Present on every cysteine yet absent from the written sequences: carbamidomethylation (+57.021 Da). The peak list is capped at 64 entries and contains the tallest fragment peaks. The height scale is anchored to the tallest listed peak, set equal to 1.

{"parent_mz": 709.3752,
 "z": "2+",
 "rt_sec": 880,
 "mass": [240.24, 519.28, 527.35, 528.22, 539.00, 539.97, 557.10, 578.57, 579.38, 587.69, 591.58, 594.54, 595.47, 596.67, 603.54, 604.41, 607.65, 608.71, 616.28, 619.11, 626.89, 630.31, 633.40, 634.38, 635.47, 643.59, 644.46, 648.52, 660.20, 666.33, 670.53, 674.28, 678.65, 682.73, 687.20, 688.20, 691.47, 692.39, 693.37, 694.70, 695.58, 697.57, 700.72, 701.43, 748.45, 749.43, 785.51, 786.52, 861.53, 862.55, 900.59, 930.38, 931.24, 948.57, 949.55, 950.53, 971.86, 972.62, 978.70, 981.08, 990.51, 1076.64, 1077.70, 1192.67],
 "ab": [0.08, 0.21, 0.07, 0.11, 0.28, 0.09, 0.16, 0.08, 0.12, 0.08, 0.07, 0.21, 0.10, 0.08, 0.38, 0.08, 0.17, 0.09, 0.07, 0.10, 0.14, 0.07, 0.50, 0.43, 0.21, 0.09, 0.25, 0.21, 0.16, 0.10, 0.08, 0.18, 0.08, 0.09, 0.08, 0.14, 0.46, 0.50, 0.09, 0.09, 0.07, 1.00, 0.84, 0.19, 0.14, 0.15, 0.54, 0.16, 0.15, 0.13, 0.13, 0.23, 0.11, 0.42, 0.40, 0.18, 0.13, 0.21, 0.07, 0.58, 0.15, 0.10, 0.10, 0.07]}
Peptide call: VLEKSLDNGRTW - very strong, 99%
PTMs: none | Elemental formula: C62H100N18O20 | Error: -0.2 ppm | Share of listed intensity explained: 30% | Backbone bonds with an ion: 7 of 11 | Protein: Netrin-G2 (NTNG2, Q96CW9) | Neutral mass: 1416.736 Da | Cleavage: one end was not made by the enzyme | Residues the ladder does not order: V1-L2, G9-W12
Peak identities:
ion	m/z
precursor-H2O 2+	700.72
b(7)	785.51
y(5)	633.40
y(8)	948.57
y(10) 2+	603.54
y(9) 2+	539.00
y(4)	519.28
b(7) iso1	786.52
y(7)	861.53
y(6)	748.45
y(9)	1076.64
b(6)	670.53
y(5)-NH3	616.28

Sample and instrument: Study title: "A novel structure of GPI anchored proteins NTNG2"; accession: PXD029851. Sample organism: Homo sapiens. Recorded for this sample: strain: Expi293F; material: purified protein from PI-PLC-released cell supernatant; genotype: transient expression of HA-NTNG2; extract: HA affinity purification, in-gel chymotrypsin digest. Cleaved with chymotrypsin. Source instrument: LTQ Orbitrap Velos. Expect fragment mass errors of up to 0.5 m/z.